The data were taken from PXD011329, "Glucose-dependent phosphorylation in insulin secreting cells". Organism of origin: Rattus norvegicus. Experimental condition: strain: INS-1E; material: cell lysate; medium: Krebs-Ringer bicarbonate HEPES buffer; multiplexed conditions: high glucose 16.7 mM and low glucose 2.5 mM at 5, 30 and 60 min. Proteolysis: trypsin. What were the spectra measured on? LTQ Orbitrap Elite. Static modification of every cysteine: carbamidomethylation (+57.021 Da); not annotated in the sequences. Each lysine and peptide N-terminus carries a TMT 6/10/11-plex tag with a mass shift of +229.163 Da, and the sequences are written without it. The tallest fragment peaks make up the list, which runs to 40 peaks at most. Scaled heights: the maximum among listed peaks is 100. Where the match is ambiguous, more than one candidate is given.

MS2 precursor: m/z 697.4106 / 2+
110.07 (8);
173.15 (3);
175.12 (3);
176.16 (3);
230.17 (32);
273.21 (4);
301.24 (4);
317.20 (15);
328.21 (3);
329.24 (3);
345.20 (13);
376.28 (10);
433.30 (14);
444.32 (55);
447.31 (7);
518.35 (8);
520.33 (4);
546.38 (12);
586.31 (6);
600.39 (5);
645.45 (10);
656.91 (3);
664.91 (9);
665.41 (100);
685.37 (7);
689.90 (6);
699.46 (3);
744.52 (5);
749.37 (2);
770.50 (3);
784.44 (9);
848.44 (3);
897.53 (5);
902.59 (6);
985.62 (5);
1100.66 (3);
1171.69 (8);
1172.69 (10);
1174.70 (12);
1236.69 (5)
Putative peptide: DM[Oxidation]GTVVLGK (0.99)
Mods: oxidation on M2 | Molecular formula: C55[13C]8H110N12[15N]2O18S | Intensity explained: 60% | Bond coverage: 7 of 8 | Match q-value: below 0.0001 | Precursor neutral mass: 1392.807 Da | Order not fixed by the main ion series: G3-T4
Fragment matches:
110.07 (8) [n/a];
173.15 (3) [n/a];
175.12 (3) [n/a];
176.16 (3) [n/a];
230.17 (32) [whole tag];
273.21 (4) [n/a];
301.24 (4) [n/a];
317.20 (15) [a1];
328.21 (3) [n/a];
329.24 (3) [n/a];
345.20 (13) [b1];
376.28 (10) [y1];
433.30 (14) [y2];
444.32 (55) [n/a];
447.31 (7) [n/a];
518.35 (8) [n/a];
520.33 (4) [n/a];
546.38 (12) [y3];
586.31 (6) [b4-CH4SO];
600.39 (5) [n/a];
645.45 (10) [y4];
656.91 (3) [n/a];
664.91 (9) [n/a];
665.41 (100) [precursor-CH4SO++];
685.37 (7) [b5-CH4SO];
689.90 (6) [n/a];
699.46 (3) [n/a];
744.52 (5) [y5];
749.37 (2) [b5];
770.50 (3) [n/a];
784.44 (9) [b6-CH4SO];
848.44 (3) [b6];
897.53 (5) [b7-CH4SO];
902.59 (6) [y7];
985.62 (5) [y8-CH4SO];
1100.66 (3) [n/a];
1171.69 (8) [n/a];
1172.69 (10) [n/a];
1174.70 (12) [n/a];
1236.69 (5) [n/a]